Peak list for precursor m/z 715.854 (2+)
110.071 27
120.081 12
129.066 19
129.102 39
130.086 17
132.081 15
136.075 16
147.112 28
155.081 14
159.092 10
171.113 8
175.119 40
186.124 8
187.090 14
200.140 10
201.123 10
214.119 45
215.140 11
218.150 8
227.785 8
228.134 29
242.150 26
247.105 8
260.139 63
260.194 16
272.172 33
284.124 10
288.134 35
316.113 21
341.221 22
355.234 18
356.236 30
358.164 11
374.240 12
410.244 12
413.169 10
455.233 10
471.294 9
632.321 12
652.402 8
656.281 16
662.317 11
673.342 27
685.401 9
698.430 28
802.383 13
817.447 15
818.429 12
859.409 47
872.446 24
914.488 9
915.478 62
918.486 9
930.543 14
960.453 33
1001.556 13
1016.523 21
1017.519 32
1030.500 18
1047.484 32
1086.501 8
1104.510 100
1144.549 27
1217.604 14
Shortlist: {"GGVLGSTGEGC(cam)ALPR": 0.99}
PTMs: carbamidomethylation on C11
Theoretical neutral mass: 1429.6984 Da
Bonds covered: 9 of 14
Taxon: Mus musculus
Precursor neutral mass: 1429.693 Da
Order not fixed by the main ion series: G1-V3, G10-L13
Assignments: 1104.51 = y11, 859.41 = y8, 214.12 = b3, 175.12 = y1, 272.17 = y2, 960.45 = y9, 1047.48 = y10, 673.34 = y6, 1217.60 = y12, 802.38 = y7, 1086.50 = y11-H2O, 186.12 = a3

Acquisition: Sample source (organism): Mus musculus. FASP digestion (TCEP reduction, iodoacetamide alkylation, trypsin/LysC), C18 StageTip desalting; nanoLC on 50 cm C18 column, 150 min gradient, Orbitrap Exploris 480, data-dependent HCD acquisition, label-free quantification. The proteins were cleaved with trypsin. Fragment spectra were generated by HCD and measured on Orbitrap Exploris 480.